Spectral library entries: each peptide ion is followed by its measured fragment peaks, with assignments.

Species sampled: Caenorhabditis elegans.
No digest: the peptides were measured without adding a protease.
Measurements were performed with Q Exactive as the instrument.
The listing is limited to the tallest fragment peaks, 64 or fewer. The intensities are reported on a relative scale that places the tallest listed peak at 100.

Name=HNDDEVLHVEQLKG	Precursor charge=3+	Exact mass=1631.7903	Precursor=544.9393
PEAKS
    101.071 [5] imm(Q)
    102.055 [5] imm(E)
    110.072 [58] imm(H)
    120.081 [7]
    129.103 [100]
    130.050 [6]
    133.061 [7]
    136.076 [14]
    147.077 [12]
    148.061 [6]
    187.110 [4] y2-NH3+
    201.125 [4]
    204.135 [10] y2+
    223.076 [4]
    242.187 [5]
    252.110 [7] b2+
    357.179 [4] internal VEQ
    574.322 [4] y5+
    611.206 [13] b5+
    673.393 [5] y6+
    682.289 [4]
    710.278 [16] b6+
    810.453 [18] y7+
    823.361 [21] b7+
    960.402 [24]
    1059.482 [10] b9+
    1085.684 [29]
    1088.653 [24]
    1188.531 [31] b10+
    1199.123 [5]
    1205.562 [15]
    1288.606 [5]
    1316.592 [46] b11+
    1318.746 [6]
    1330.840 [5]
    1378.523 [6]
    1378.890 [5]
    1379.613 [5]
    1384.610 [9]
    1385.254 [7]
    1424.193 [4]
    1425.336 [8]
    1425.728 [17]
    1429.679 [6] b12+
    1431.748 [8]
    1441.115 [11]
    1464.713 [5]
    1465.921 [4]
    1476.016 [5]
    1495.734 [6] y13+
    1518.316 [8]
    1522.551 [6]
    1526.864 [20]
    1527.921 [10]
    1546.982 [6]
    1553.782 [12]
    1595.899 [8]
    1596.997 [5]
    1615.768 [7]
    2580.788 [5]
    2873.561 [6]
    3020.903 [5]
    4274.421 [15]
    4315.681 [11]
Probability: 0.99